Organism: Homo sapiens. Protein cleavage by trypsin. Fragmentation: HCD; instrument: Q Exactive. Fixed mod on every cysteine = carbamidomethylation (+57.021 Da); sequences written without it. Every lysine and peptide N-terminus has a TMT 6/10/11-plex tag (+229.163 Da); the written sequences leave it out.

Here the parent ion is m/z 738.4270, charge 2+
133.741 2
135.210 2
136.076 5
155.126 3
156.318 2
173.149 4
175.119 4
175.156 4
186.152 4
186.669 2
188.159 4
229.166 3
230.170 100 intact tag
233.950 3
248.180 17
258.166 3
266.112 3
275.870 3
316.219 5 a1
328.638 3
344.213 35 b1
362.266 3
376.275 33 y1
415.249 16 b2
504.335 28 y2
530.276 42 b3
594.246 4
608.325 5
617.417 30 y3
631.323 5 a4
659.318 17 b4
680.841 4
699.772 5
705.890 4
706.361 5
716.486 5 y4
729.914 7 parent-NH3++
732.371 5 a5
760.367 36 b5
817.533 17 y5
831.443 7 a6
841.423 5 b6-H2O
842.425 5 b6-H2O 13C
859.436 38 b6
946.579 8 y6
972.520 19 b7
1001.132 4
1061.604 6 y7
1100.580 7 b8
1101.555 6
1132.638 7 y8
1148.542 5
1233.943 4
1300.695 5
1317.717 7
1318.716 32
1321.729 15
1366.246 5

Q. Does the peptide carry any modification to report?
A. Nope.

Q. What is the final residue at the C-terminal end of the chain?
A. Lysine, K.

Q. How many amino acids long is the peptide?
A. A total of 9 residues.

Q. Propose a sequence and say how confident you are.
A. NADETVLQK (prob. 99%)

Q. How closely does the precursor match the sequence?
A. Calculation gives m/z 738.4271, hence an error of -0.2 ppm.